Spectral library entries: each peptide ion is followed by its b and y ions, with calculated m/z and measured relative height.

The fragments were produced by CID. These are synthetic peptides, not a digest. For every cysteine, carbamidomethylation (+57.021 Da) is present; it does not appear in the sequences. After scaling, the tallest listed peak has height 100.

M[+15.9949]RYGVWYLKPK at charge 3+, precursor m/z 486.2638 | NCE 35
147.1128 -> 2 y1
186.6339 -> 7 y3++
243.1759 -> 3 y4++
244.1656 -> 35 y2
304.1438 -> 2 b2
312.1521 -> 2 b5++
324.7076 -> 18 y5++
372.2605 -> 19 y3
405.1918 -> 35 b6++
417.7473 -> 62 y6++
467.2071 -> 14 b3
524.2286 -> 12 b4
543.2655 -> 3 b8++
577.3239 -> 1 y9++
607.3130 -> 3 b9++
623.2970 -> 100 b5
648.4079 -> 79 y5
655.3744 -> 5 y10++
809.3763 -> 30 b6
834.4872 -> 16 y6
972.4396 -> 5 b7
1085.5237 -> 3 b8

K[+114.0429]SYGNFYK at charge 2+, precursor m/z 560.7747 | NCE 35
310.1761 -> 17 y2
330.1772 -> 18 b2
457.2445 -> 13 y3
493.2405 -> 17 b3
550.2620 -> 2 b4
571.2875 -> 4 y4
628.3090 -> 43 y5
664.3049 -> 5 b5
791.3723 -> 100 y6
811.3734 -> 18 b6
878.4043 -> 35 y7
974.4366 -> 19 b7

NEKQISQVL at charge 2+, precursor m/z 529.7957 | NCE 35
231.1703 -> 12 y2
244.0928 -> 5 b2
359.2289 -> 3 y3
372.1878 -> 2 b3
408.2529 -> 1 y7++
414.7141 -> 19 b7++
446.2609 -> 22 y4
464.2484 -> 100 b8++
500.2463 -> 2 b4
559.3450 -> 2 y5
613.3304 -> 31 b5
687.4036 -> 2 y6
700.3624 -> 6 b6
815.4985 -> 11 y7
828.4210 -> 30 b7
927.4894 -> 5 b8

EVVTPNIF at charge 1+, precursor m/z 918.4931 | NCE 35
393.2133 -> 1 y3
429.2344 -> 2 b4
490.2660 -> 100 y4
591.3137 -> 34 y5
640.3301 -> 3 b6
690.3821 -> 12 y6
753.4141 -> 86 b7

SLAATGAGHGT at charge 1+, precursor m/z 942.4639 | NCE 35
314.1459 -> 6 y3
371.1674 -> 11 y4
442.2045 -> 6 y5
499.2259 -> 20 y6
572.3038 -> 4 b7
600.2736 -> 29 y7
629.3253 -> 5 b8
671.3107 -> 24 y8
742.3478 -> 22 y9
766.3842 -> 100 b9
823.4057 -> 71 b10

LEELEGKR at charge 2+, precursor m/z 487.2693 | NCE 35
175.1190 -> 16 y1
243.1339 -> 57 b2
301.6847 -> 3 y5++
303.2139 -> 2 y2
360.2354 -> 45 y3
366.2060 -> 51 y6++
372.1765 -> 27 b3
400.2134 -> 9 b7++
430.7273 -> 35 y7++
602.3621 -> 40 y5
614.3032 -> 8 b5
671.3246 -> 1 b6
731.4046 -> 100 y6
799.4196 -> 3 b7
860.4472 -> 10 y7

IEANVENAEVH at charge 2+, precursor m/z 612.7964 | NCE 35
243.1339 -> 28 b2
255.1452 -> 6 y2
285.1375 -> 3 y5++
314.1711 -> 10 b3
384.1878 -> 16 y3
399.1931 -> 2 y7++
428.2140 -> 9 b4
455.2249 -> 15 y4
456.2145 -> 7 y8++
491.7331 -> 20 y9++
527.2824 -> 31 b5
556.2543 -> 25 y10++
569.2678 -> 37 y5
656.3250 -> 6 b6
698.3104 -> 100 y6
770.3679 -> 7 b7
797.3788 -> 28 y7
841.4050 -> 10 b8
911.4218 -> 30 y8
970.4476 -> 4 b9
982.4589 -> 85 y9
1069.5160 -> 9 b10
1111.5015 -> 4 y10

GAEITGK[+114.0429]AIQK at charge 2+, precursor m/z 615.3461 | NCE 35
258.1085 -> 38 b3
275.1714 -> 15 y2
351.2189 -> 1 y5++
371.1925 -> 31 b4
379.7296 -> 6 y6++
388.2554 -> 25 y3
421.7220 -> 3 b8++
430.2534 -> 6 y7++
459.2926 -> 47 y4
472.2402 -> 36 b5
478.2640 -> 2 b9++
486.7955 -> 28 y8++
529.2617 -> 6 b6
542.2933 -> 21 b10++
551.3168 -> 24 y9++
586.8353 -> 16 y10++
701.4304 -> 16 y5
758.4519 -> 95 y6
771.3995 -> 44 b7
842.4366 -> 36 b8
859.4996 -> 100 y7
955.5207 -> 50 b9
972.5837 -> 17 y8
1083.5793 -> 42 b10
1101.6262 -> 4 y9

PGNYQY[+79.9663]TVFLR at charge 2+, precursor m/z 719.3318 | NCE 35
269.1244 -> 30 b3
288.2030 -> 25 y2
318.1974 -> 5 y5++
432.1878 -> 21 b4
435.2714 -> 62 y3
439.7122 -> 3 y6++
503.7415 -> 4 y7++
534.3398 -> 30 y4
560.2463 -> 17 b5
585.2732 -> 20 y8++
635.3875 -> 40 y5
642.2946 -> 12 y9++
670.8054 -> 41 y10++
803.2760 -> 19 b6
878.4172 -> 100 y6
904.3237 -> 6 b7
1003.3921 -> 19 b8
1006.4758 -> 45 y7
1150.4604 -> 16 b9
1169.5391 -> 60 y8
1263.5446 -> 14 b10
1283.5820 -> 10 y9
1340.6035 -> 11 y10

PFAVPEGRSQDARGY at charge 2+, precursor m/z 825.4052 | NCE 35
245.1284 -> 2 b2
316.1656 -> 9 b3
415.2340 -> 4 b4
466.2408 -> 61 y4
476.7334 -> 1 y8++
505.2441 -> 3 y9++
581.2678 -> 1 y5
618.2918 -> 5 y11++
641.3293 -> 2 b6
667.8260 -> 2 y12++
703.3445 -> 3 y13++
706.3575 -> 12 b13++
734.8682 -> 4 b14++
776.8788 -> 2 y14++
796.3584 -> 4 y7
854.4519 -> 2 b8
1009.4810 -> 7 y9
1069.5425 -> 1 b10
1184.5695 -> 100 b11
1235.5763 -> 4 y11

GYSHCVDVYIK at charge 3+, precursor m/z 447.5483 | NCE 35
221.0921 -> 6 b2
261.6679 -> 1 y4++
319.1814 -> 1 y5++
352.6447 -> 5 b6++
410.1581 -> 4 b7++
423.2602 -> 7 y3
517.2604 -> 2 y8++
522.3286 -> 6 y4
560.7764 -> 100 y9++
637.3555 -> 10 y5

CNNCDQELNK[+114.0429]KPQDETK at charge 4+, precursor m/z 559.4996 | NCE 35
246.6187 -> 2 y4++
248.1605 -> 30 y2
275.0808 -> 14 b2
310.6479 -> 2 y5++
359.1743 -> 18 y6++
363.1963 -> 1 y8+++
377.2031 -> 7 y3
389.1238 -> 13 b3
401.2106 -> 8 y9+++
423.2218 -> 17 y7++
438.9052 -> 29 y10+++
481.9195 -> 10 y11+++
492.2300 -> 6 y4
506.8857 -> 9 b11+++
524.6057 -> 28 y12+++
539.2366 -> 27 b12+++
544.2908 -> 41 y8++
549.1544 -> 13 b4
581.9228 -> 12 b13+++
601.3122 -> 88 y9++
616.2915 -> 33 y14+++
620.2886 -> 7 y5
654.3058 -> 80 y15+++
657.8542 -> 100 y10++
663.2793 -> 38 b15+++
664.1814 -> 40 b5
692.3201 -> 8 y16+++
695.7773 -> 17 b10++
696.9619 -> 11 b16+++
717.3414 -> 38 y6
722.3755 -> 34 y11++
786.4048 -> 9 y12++
792.2399 -> 10 b6
808.3512 -> 2 b12++
843.9183 -> 10 y13++
845.4363 -> 5 y7
872.3805 -> 2 b13++
921.2825 -> 21 b7
923.9336 -> 4 y14++
929.8940 -> 2 b14++
1034.3666 -> 1 b8

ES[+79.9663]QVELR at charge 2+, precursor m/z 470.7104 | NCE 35
175.1190 -> 21 y1
288.2030 -> 60 y2
297.0482 -> 3 b2
322.6899 -> 3 y5++
406.1891 -> 6 y6++
417.2456 -> 100 y3
425.1068 -> 3 b3
516.3140 -> 31 y4
524.1752 -> 4 b4
644.3726 -> 3 y5
653.2178 -> 5 b5
766.3019 -> 2 b6
811.3710 -> 3 y6

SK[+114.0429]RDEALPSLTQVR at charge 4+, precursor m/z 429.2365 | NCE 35
175.1190 -> 4 y1
201.6266 -> 6 y3++
243.6428 -> 8 b3++
244.1208 -> 3 b5+++
252.1505 -> 44 y4++
274.1874 -> 28 y2
301.1562 -> 15 b4++
308.6925 -> 9 y5++
330.1772 -> 2 b2
337.8455 -> 5 b8+++
352.2085 -> 8 y6++
365.6776 -> 33 b5++
366.8561 -> 12 b9+++
400.7349 -> 22 y7++
401.1961 -> 30 b6++
402.2459 -> 72 y3
404.5508 -> 22 b10+++
438.2334 -> 38 b11+++
457.7382 -> 57 b7++
462.2563 -> 3 y12+++
480.9196 -> 10 b12+++
486.2783 -> 7 b3
492.7955 -> 5 y9++
503.2936 -> 63 y4
506.2645 -> 10 b8++
513.9424 -> 8 b13+++
542.9689 -> 3 y13+++
549.7805 -> 65 b9++
557.3168 -> 2 y10++
601.3052 -> 3 b4
606.3226 -> 100 b10++
614.8303 -> 2 y11++
616.3777 -> 7 y5
656.8464 -> 7 b11++
703.4097 -> 1 y6
720.8757 -> 2 b12++
730.3478 -> 4 b5
800.4625 -> 6 y7
801.3849 -> 8 b6
914.4690 -> 2 b7